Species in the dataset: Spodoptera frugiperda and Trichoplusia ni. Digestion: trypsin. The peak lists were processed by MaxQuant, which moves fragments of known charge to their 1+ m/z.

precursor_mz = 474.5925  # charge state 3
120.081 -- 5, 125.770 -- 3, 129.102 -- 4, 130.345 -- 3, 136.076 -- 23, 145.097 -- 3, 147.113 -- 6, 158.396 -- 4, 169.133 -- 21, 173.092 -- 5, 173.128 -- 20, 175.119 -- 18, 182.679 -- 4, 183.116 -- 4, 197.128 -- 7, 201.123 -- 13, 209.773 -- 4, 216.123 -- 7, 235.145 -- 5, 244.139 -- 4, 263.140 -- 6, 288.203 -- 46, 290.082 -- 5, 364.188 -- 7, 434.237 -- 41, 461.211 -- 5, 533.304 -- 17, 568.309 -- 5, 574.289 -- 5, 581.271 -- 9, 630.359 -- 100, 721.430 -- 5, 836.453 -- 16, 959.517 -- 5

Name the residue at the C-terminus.
Arginine, written R.

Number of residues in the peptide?
Number of residues: 13.

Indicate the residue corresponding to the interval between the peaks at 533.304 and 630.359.
The gap comes to 97.055. The residue that fits is proline (P), residue mass 97.053.

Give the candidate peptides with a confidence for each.
TVYVESIPVTASR
Match confidence: almost certain, 99%

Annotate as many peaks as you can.
y1 = 175.119; y4 = 434.237; y5 = 533.304; y6 = 630.359; y9 = 959.517; b2 = 201.123; b3 = 364.188; y2-H2O = 244.139; b2-H2O = 183.116; b5-H2O = 574.289; a2 = 173.128; internal TA-CO = 145.097; internal PV-CO = 169.133; internal TA = 173.092; internal PV = 197.128; internal VY-CO = 235.145; internal VY = 263.140; Y immonium = 136.076

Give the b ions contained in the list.
b2 and b3.

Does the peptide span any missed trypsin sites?
Missed sites: 0.

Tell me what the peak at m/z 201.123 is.
The identity of the m/z 201.123 peak is b2: the first 2 residues (TV), charge 1+.